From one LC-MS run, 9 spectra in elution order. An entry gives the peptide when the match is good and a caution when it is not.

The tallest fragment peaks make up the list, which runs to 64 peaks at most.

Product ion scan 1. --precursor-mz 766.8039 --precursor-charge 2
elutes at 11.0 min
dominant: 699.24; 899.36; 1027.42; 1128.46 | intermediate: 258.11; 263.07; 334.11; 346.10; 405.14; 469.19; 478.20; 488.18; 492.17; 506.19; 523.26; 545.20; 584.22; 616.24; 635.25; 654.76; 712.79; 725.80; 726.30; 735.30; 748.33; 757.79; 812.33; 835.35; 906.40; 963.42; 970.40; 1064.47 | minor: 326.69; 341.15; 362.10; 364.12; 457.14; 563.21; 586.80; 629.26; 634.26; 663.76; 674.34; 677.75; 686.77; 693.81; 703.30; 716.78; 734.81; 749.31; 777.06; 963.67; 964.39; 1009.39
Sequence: AADM(+15.99)TGASIDDMM(+31.99)R
Estimated probability: 0.45
Lower-ranked matches: AADM(+15.99)TGASIDDM(+31.99)MR (0.45)
Fragment assignments for the first candidate: y3 +MM(+31.99)R (469.19) | y4 +D (584.22) | y5 +D (699.24) | y6 +I (812.33) | y7 +S (899.36) | y8 +A (970.40) | y9 +G (1027.42) | y10 +T (1128.46) | b3 +AAD (258.11) | b4 +M(+15.99) (405.14) | b5 +T (506.19) | b6 +G (563.21) | b7 +A (634.26) | y11-H2O 2+ (629.26) | y12-H2O 2+ (686.77) | b4-CH4SO (341.15) | b5-H2O (488.18) | b6-H2O (545.20) | b7-H2O (616.24) | a5 (478.20) | parent-CH4SO 2+ (734.81) | parent-H2O 2+ (757.79) | internal-DM(+15.99) (263.07) | internal-ADM(+15.99) (334.11) | internal-DDM (362.10) | internal-DM(+15.99)T (364.12)

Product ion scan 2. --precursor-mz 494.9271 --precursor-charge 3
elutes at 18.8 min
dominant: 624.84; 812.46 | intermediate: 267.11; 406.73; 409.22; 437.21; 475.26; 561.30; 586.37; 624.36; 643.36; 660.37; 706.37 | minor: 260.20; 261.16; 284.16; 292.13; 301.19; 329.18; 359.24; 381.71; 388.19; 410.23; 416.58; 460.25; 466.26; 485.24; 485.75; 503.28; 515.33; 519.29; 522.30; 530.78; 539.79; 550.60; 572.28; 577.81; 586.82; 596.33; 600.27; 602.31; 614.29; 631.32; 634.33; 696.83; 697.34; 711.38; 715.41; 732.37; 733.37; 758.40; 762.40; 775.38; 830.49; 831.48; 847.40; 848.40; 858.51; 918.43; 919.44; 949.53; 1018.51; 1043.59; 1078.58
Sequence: unidentified

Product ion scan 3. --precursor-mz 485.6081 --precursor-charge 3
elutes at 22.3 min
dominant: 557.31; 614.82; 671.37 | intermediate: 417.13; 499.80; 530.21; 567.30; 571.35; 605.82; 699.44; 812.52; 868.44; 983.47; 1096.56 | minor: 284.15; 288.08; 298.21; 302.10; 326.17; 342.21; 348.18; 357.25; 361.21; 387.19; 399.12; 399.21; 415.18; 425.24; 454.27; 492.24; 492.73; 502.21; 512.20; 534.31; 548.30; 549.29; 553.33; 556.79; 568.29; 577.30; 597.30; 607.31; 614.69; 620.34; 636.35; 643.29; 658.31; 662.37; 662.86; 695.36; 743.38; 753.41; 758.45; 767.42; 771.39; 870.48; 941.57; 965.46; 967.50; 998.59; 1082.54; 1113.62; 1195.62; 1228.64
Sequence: ILDN(+0.98)GEIKPLDVK
Estimated probability: 0.99
Modified residues: deamidation on N4
Molecular formula: C65H111N15O22
Fragment assignments: y3 +DVK (361.21) | y5 +PL (571.35) | y6 +K (699.44) | y7 +I (812.52) | y8 +E (941.57) | y9 +G (998.59) | y9 2+ (499.80) | y10 +N(+0.98) (1113.62) | y10 2+ (557.31) | y11 +D (1228.64) | y11 2+ (614.82) | y12 2+ +L (671.37) | b3 +ILD (342.21) | b6 +N(+0.98)GE (643.29) | y5-H2O (553.33) | y10-H2O 2+ (548.30) | y11-H2O 2+ (605.82) | internal-DN(+0.98)G (288.08) | internal-N(+0.98)GE (302.10) | internal-PLD (326.17) | internal-N(+0.98)GEI (415.18) | internal-DN(+0.98)GE (417.13) | internal-PLDV (425.24) | internal-KPLD (454.27)

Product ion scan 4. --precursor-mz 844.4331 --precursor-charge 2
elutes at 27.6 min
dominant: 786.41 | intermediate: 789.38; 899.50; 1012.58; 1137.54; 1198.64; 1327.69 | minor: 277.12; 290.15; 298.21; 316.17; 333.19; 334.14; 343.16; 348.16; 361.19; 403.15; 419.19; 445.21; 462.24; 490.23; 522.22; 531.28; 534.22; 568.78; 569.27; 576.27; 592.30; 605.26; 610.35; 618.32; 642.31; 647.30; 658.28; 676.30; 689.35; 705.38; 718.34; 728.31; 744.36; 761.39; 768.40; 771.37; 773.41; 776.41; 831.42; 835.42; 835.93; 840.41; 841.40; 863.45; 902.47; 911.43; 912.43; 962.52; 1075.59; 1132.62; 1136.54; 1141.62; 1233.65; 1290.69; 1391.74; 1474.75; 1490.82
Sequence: no reliable match

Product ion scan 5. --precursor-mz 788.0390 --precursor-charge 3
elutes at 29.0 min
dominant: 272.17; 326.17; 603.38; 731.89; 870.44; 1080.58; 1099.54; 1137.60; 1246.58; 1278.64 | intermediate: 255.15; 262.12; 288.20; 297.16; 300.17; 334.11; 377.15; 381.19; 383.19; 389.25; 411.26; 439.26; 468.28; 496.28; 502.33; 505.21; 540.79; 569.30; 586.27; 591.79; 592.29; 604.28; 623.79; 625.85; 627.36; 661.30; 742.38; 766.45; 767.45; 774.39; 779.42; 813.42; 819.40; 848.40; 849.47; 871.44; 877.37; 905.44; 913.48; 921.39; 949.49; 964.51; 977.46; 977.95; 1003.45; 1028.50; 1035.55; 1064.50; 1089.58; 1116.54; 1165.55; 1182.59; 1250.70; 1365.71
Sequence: M(+15.99)TQQVGLGDGIMADM(+31.99)YTLTIR
Estimated probability: 0.55
Lower-ranked matches: M(+15.99)TQQVGLGDGIM(+31.99)ADMYTLTIR (0.30)
Fragment assignments for the first candidate: y2 +IR (288.20) | y3 +T (389.25) | y4 +L (502.33) | y5 +T (603.38) | y6 +Y (766.45) | y10 (1246.58) | y10 2+ (623.79) | b3 +M(+15.99)TQ (377.15) | b4 +Q (505.21) | b5 +V (604.28) | b6 +G (661.30) | b7 +L (774.39) | b10 +GDG (1003.45) | b11 +I (1116.54) | b5-H2O (586.27)

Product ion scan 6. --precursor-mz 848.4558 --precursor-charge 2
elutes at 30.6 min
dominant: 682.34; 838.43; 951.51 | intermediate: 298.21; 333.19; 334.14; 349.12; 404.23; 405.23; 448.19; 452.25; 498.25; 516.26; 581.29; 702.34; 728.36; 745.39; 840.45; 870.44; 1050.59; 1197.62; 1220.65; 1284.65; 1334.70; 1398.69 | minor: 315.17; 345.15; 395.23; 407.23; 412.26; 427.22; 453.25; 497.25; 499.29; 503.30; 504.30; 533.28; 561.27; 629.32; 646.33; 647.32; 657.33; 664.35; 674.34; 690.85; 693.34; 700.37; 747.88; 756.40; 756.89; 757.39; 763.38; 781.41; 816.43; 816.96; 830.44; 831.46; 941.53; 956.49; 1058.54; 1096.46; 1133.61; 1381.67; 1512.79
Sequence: ALLNAM(+31.99)VIGVTEGFTK
Estimated probability: 0.85
Modified residues: dioxidation on M6
Molecular formula: C75H126N18O24S
Fragment assignments: y3 +FTK (395.23) | y4 +G (452.25) | y5 +E (581.29) | y6 +T (682.34) | y7 +V (781.41) | y8 +G (838.43) | y9 +I (951.51) | y10 +V (1050.59) | y12 +AM(+31.99) (1284.65) | y13 +N (1398.69) | y14 2+ +L (756.40) | b3 +ALL (298.21) | b4 +N (412.26) | b6 +AM(+31.99) (646.33) | b7 +V (745.39) | y13-NH3 (1381.67) | y13-H2O 2+ (690.85) | y14-NH3 2+ (747.88) | b7-NH3 (728.36) | internal-AM(+31.99)V (334.14) | internal-NAM(+31.99) (349.12) | internal-NAM(+31.99)V (448.19)

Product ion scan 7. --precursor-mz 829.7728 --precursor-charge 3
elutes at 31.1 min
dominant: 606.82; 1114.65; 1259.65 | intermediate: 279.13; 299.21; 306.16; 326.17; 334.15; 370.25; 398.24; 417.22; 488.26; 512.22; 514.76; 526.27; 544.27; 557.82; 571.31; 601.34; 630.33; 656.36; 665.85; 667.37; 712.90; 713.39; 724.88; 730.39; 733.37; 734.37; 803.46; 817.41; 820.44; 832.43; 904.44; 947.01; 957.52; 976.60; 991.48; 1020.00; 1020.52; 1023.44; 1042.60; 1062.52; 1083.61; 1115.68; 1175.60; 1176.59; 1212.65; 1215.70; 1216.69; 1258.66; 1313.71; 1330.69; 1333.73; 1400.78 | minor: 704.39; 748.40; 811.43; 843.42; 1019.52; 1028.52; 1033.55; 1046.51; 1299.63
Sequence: M(+15.99)LAENRTPVLAVLASSSEIANQR with an M+1 precursor
Estimated probability: 0.98
Modified residues: oxidation on M1
Molecular formula: C104H180N32O36S
Fragment assignments: y3 +NQR (417.22) | y4 +A (488.26) | y5 +I (601.34) | y6 +E (730.39) | y7 +S (817.41) | y8 +S (904.44) | y9 +S (991.48) | y10 +A (1062.52) | y11 +L (1175.60) | b9 (1028.52) | b9 2+ (514.76) | b10 2+ +L (571.31) | b11 +A (1212.65) | b11 2+ (606.82) | b12 2+ +V (656.36) | b13 2+ +L (712.90) | b13-NH3 2+ (704.39)

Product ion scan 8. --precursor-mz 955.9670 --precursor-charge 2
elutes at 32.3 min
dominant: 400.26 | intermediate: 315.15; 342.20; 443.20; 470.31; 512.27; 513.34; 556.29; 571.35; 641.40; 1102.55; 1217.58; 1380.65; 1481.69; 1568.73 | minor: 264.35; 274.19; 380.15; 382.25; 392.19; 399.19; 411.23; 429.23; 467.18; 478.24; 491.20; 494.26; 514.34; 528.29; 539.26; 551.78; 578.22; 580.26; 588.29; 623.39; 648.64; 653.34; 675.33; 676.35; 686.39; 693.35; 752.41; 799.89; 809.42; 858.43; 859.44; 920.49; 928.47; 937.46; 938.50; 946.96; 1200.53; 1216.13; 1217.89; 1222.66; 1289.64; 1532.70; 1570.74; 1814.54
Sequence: DLLSTYDFPGDDTPVVR with an M+1 precursor
Estimated probability: 0.99
Modified residues: none
Molecular formula: C85H128N20O30
Fragment assignments: y2 +VR (274.19) | y4 +PV (470.31) | y5 +T (571.35) | y6 +D (686.39) | y8 +GD (858.43) | y9 2+ +P (478.24) | y10 +F (1102.55) | y10 2+ (551.78) | y11 +D (1217.58) | y12 +Y (1380.65) | y13 +T (1481.69) | y14 +S (1568.73) | b3 +DLL (342.20) | b4 +S (429.23) | b6 +TY (693.35) | y9-H2O (937.46) | y11-NH3 (1200.53) | b4-H2O (411.23) | b5-H2O (512.27) | b6-H2O (675.33) | parent-NH3 2+ (946.96) | internal-TYD (380.15) | internal-STYD (467.18)

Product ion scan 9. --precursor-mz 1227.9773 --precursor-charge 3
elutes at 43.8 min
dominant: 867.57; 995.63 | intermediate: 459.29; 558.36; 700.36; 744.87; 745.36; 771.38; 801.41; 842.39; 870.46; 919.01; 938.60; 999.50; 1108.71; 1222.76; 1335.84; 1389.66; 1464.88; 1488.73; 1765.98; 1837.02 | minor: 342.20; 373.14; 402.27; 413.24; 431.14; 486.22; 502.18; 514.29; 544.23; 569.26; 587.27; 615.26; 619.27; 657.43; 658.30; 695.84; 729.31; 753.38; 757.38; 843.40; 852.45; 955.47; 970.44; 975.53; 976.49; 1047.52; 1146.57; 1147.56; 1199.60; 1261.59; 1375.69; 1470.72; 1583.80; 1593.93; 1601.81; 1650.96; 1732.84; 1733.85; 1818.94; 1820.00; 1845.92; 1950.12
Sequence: LDIATGEAVEFDQVLMIAN(+0.98)GEEINIGAPLVVGGVVK
Estimated probability: 0.90
Modified residues: deamidation on N19
Molecular formula: C164H269N39O54S
Fragment assignments: y4 (402.27) | y5 +G (459.29) | y6 +V (558.36) | y7 +V (657.43) | y9 +PL (867.57) | y10 +A (938.60) | y11 +G (995.63) | y12 +I (1108.71) | y13 +N (1222.76) | y14 +I (1335.84) | y15 +E (1464.88) | y16 +E (1593.93) | y17 +G (1650.96) | y18 +N(+0.98) (1765.98) | y19 +A (1837.02) | y19 2+ (919.01) | y20 +I (1950.12) | y20 2+ (975.53) | b3 +LDI (342.20) | b4 +A (413.24) | b5 +T (514.29) | b7 +GE (700.36) | b8 +A (771.38) | b9 +V (870.46) | b10 +E (999.50) | b11 +F (1146.57) | b12 +D (1261.59) | b13 +Q (1389.66) | b14 +V (1488.73) | b15 +L (1601.81) | b16 +M (1732.84) | b17 +I (1845.92) | y19-NH3 (1820.00) | b8-H2O (753.38) | b9-H2O (852.45) | b14-H2O (1470.72) | b15-H2O (1583.80) | internal-AN(+0.98)GE (373.14) | internal-N(+0.98)GEE (431.14) | internal-EEIN (486.22) | b16 13C (1733.85)

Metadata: Proteins were cut into peptides with trypsin. Recorded with HCD fragmentation (instrument: Orbitrap Exploris 480).